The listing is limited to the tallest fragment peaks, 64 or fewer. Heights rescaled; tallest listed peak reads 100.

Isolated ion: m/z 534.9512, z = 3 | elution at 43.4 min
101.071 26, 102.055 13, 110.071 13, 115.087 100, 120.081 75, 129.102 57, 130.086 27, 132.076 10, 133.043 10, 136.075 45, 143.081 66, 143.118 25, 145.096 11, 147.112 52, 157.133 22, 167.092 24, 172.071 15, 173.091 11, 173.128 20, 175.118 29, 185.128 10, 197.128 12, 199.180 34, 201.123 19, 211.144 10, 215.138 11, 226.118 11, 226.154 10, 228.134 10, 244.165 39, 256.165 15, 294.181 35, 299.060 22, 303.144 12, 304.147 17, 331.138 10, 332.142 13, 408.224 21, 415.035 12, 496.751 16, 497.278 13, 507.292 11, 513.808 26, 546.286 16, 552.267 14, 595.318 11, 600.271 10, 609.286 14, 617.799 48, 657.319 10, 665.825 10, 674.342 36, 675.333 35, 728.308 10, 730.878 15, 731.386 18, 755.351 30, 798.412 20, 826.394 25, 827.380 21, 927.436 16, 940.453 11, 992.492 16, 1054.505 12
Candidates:
1) AALLNQH(cam)YQVNFK [0.90]
Modifications: carbamidomethylation on H7
Monoisotopic mass: 1601.8314 Da
Precursor error: +0.2 ppm
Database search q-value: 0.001
Residues whose order the peaks leave open: N5-Q6, Y8-Q9
Assignments:
ion	m/z
imm(Q)	101.071
imm(H)	110.071
a2	115.087
imm(F)	120.081
y1-H2O	129.102
y1-NH3	130.086
imm(Y)	136.075
b2	143.081
y1	147.112
internal-AL-CO	157.133
internal-AL	185.128
internal-LN	228.134
b3	256.165
y2	294.181
y3	408.224
y7++	496.751
y4	507.292
y8-NH3++	552.267
y9-NH3++	609.286
y9++	617.799
y10-NH3++	665.825
y10++	674.342
y11++	730.878
y11++ M+1	731.386
y6	798.412
y7	992.492

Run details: In terms of species, the sample is from Mus musculus. This study looks for mouse intestinal crypt proteins that bind the circular RNA circDmbt1. Crypt protein extracts were pulled down with a biotin-labelled circDmbt1 probe or a control probe and analysed by mass spectrometry. For digestion, trypsin was used. Run on Q Exactive, fragmented with HCD.